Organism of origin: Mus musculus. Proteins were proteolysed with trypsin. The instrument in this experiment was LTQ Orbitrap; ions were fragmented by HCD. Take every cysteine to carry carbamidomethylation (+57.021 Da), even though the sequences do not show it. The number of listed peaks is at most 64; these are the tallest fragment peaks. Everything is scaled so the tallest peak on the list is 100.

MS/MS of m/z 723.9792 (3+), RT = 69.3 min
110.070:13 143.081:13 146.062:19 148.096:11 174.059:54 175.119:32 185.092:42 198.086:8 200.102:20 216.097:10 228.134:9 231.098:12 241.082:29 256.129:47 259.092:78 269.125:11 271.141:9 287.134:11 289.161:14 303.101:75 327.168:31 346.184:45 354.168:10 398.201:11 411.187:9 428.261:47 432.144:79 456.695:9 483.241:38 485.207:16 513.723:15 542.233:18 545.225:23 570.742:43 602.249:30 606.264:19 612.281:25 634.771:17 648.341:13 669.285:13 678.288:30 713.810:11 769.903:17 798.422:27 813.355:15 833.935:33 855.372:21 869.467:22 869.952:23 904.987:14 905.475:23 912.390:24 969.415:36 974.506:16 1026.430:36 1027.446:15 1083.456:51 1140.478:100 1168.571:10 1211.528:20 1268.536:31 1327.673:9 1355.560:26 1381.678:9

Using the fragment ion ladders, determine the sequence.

The precursor ion at m/z 723.9792 carries charge 3+, so its neutral mass is 2168.916 Da.

Start at 19.018 (water plus a proton) and follow the y series from the C-terminus:
y1 175.119: +156.101 = R
y ion 289.161: +114.042 = perhaps N, or G + G
y ion 346.184: +57.023 = G
y ion 483.241: +137.057 = H
y ion 612.281: +129.040 = E
y ion 855.372: +243.091 = maybe D + Q, or E + N, or G + W; order not shown
y ion 912.390: +57.018 = G
y ion 969.415: +57.025 = G
y ion 1026.430: +57.015 = G
y ion 1083.456: +57.026 = G
y ion 1140.478: +57.022 = G
y ion 1211.528: +71.050 = A
y ion 1268.536: +57.008 = G
y ion 1355.560: +87.024 = S
Interval from the last y ion to the full peptide (MH+): 814.36 = a gap that this step does not resolve

For the b series, read from the N-terminus and start from a proton (1.007):
b1 174.059: +173.052 = M with the terminal +42.01
b2 303.101: +129.042 = E
b3 432.144: +129.043 = E
b4 545.225: +113.081 = L/I
b5 602.249: +57.024 = G

b 602.249 plus y 1355.560 differs from the neutral mass plus two protons by 213.12 = maybe G + R, or N + V; order not shown

Sequence with mass gaps: [Acetyl]-MEELG[213.12]SGAGGGGG[243.091]EHG[114.042]R. L = Leu or Ile.

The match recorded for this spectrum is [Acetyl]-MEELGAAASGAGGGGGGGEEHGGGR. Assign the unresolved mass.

213.12 = AAA (calculated 213.111)
243.091 = GGE (calculated 243.086)
114.042 = GG (calculated 114.043)
The peptide's calculated mass is 2168.914 Da.

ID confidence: 99%
Assignments: y14 = 1140.478, b3 = 432.144, internal EE = 259.092, b2 = 303.101, b1 = 174.059, y13 = 1083.456, y4 = 346.184, y14++ = 570.742, y5 = 483.241, y12 = 1026.430, y11 = 969.415, y1 = 175.119, y16 = 1268.536, b5 = 602.249, y17++ = 678.288, internal EE-H2O = 241.082, y17 = 1355.560, y6 = 612.281, y10 = 912.390, b4 = 545.225, y9 = 855.372, internal GAA = 200.102, y15 = 1211.528, a1 = 146.062, y15++ = 606.264, y13++ = 542.233, y16++ = 634.771, y11++ = 485.207, y12++ = 513.723, y21++ = 813.355, y3 = 289.161, y17-H2O++ = 669.285, internal AA = 143.081, imm H = 110.070, internal EE-CO = 231.098, internal AASG = 287.134, y18++ = 713.810, internal ASG = 216.097, y10++ = 456.695, internal GAAA = 271.141, internal ASG-H2O = 198.086